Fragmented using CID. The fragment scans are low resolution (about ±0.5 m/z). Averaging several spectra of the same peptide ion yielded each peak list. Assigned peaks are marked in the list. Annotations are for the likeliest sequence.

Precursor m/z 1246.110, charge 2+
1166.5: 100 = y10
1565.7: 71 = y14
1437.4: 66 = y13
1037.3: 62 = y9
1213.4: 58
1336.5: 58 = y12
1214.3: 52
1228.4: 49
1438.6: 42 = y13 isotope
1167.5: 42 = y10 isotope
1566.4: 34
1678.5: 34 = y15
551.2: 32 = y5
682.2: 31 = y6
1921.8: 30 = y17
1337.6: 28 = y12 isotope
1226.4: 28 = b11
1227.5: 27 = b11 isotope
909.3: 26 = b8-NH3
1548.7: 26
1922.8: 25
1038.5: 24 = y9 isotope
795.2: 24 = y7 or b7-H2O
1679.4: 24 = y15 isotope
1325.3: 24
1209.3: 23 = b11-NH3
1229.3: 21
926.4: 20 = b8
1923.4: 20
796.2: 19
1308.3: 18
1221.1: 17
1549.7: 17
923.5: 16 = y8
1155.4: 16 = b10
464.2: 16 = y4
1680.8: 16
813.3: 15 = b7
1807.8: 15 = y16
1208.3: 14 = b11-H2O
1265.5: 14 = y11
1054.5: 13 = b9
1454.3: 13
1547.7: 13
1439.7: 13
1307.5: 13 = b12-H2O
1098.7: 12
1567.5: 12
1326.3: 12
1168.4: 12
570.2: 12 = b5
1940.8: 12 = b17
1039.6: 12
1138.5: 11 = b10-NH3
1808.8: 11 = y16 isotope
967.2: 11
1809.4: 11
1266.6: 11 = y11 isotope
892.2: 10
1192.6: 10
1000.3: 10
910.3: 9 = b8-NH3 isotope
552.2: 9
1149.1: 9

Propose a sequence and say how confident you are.
NQVDINEIQTAVENQLMSGPYK
Reliability: firm, 99%

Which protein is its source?
Anaerobic ribonucleoside-triphosphate reductase (nrdD, P28903), residues 54 to 75.